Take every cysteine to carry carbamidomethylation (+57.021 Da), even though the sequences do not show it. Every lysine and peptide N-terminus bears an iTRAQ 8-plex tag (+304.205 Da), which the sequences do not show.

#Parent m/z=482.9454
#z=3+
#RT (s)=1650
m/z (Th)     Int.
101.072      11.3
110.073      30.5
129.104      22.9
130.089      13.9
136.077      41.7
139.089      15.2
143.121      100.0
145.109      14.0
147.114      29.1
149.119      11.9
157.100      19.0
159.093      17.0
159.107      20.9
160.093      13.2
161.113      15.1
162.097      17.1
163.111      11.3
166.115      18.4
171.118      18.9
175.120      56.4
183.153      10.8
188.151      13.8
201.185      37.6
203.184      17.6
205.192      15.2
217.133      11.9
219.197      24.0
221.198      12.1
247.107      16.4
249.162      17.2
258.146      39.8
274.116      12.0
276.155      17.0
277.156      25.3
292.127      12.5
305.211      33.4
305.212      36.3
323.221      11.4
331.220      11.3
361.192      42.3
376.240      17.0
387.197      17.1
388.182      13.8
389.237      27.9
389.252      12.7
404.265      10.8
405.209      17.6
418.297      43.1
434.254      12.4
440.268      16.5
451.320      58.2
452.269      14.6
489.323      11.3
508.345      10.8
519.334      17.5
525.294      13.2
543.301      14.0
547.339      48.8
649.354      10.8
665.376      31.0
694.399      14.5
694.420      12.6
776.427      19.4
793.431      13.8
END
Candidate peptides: {"IEFPLPDRR": "probable"}
Chemical formula: C59[13C]7H107N18[15N]O17
Calculated mass: 1445.8298 Da
Intensity explained: 18%
Bond coverage: 6 of 8
Protein match: AAA+ ATPase domain-containing protein (PSMC4, A0ABI8AID0)
Protein positions: 363-371
Species: Felis catus
Order taken from the database: P4-L5, P6-D7
Peak labels: y1 at 175.120 | y2 at 331.220 | y2 2+ at 166.115 | y4 at 543.301 | b1 at 418.297 | b2 at 547.339 | b3 at 694.399 | y4-H2O at 525.294 | intact tag at 305.212

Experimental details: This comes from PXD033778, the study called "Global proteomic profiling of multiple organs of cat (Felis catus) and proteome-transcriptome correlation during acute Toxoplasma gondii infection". Sampled organism(s): Felis catus. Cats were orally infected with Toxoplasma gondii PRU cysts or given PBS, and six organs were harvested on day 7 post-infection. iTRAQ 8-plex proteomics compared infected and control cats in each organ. Sample details: time: 7 days post-infection. Peptides were generated by digestion with trypsin. Acquired on TripleTOF 5600.